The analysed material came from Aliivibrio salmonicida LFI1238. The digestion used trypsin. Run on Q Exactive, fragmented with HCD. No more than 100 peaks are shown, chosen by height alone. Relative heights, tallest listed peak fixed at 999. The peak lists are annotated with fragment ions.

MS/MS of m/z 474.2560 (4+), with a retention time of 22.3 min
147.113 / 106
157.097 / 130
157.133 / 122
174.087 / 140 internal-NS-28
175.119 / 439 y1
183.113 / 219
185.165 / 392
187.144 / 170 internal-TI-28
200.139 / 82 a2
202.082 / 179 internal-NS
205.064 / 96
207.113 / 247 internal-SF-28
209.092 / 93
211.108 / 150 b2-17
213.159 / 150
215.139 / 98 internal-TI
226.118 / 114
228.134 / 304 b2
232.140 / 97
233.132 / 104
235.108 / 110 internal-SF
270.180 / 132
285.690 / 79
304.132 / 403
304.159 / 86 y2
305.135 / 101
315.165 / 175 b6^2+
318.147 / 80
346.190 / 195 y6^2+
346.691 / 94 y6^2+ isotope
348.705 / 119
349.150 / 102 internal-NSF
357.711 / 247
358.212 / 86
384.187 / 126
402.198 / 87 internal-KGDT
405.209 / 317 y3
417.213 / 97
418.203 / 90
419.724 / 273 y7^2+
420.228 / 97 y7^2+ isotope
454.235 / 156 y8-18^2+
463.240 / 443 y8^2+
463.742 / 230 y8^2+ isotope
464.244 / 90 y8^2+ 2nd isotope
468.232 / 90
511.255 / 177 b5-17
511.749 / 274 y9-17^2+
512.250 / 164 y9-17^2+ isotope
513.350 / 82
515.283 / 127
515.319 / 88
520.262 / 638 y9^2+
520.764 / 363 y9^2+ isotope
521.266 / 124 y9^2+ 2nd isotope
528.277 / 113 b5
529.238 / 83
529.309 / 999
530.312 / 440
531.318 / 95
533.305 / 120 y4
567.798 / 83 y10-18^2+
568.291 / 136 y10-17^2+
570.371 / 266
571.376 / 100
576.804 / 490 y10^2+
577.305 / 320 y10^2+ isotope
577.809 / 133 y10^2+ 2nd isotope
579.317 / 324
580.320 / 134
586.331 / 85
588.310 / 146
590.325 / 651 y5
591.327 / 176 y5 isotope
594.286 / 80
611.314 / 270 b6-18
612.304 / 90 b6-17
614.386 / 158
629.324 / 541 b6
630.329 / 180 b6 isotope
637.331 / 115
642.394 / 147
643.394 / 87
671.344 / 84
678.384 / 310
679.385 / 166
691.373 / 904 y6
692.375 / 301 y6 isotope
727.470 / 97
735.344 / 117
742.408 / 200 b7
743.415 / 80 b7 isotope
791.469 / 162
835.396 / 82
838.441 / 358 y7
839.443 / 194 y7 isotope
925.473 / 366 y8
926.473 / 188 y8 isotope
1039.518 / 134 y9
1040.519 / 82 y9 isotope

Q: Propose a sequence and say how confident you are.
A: LNKGDTILNSFTGKTER
Posterior probability: 0.99
Probable second peptide in the scan: GVIVAM(+15.99)TLK, charge 2, m/z 474.28; its peaks: 147.11 = y1, 157.10 = b2, 270.18 = b3, 579.32 = y5, 678.38 = y6, 791.47 = y7